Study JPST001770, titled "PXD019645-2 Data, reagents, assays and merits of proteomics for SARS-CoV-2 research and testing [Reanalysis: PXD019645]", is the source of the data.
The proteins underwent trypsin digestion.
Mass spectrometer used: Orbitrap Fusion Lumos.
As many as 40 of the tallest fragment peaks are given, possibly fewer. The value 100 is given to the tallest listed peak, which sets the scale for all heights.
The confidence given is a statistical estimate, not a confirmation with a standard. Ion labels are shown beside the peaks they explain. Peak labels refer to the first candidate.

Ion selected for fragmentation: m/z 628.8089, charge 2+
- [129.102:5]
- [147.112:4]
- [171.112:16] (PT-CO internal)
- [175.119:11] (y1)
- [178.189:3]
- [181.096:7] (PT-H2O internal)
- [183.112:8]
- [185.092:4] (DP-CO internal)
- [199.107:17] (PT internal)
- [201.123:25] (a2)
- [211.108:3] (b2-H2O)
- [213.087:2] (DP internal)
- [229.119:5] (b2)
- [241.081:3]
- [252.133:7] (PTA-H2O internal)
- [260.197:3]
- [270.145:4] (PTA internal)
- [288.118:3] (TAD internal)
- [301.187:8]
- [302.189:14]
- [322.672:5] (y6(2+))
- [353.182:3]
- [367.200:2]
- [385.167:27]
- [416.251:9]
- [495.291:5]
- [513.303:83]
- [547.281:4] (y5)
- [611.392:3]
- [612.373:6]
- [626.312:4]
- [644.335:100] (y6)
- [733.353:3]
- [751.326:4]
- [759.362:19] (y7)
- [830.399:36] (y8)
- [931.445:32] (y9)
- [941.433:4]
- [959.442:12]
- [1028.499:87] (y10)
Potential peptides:
* EVPTADPTGVDR [confident]
Error: -1.0 ppm
Bond coverage: 7 of 11
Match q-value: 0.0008
Residues whose order the peaks leave open: E1-V2, T8-D11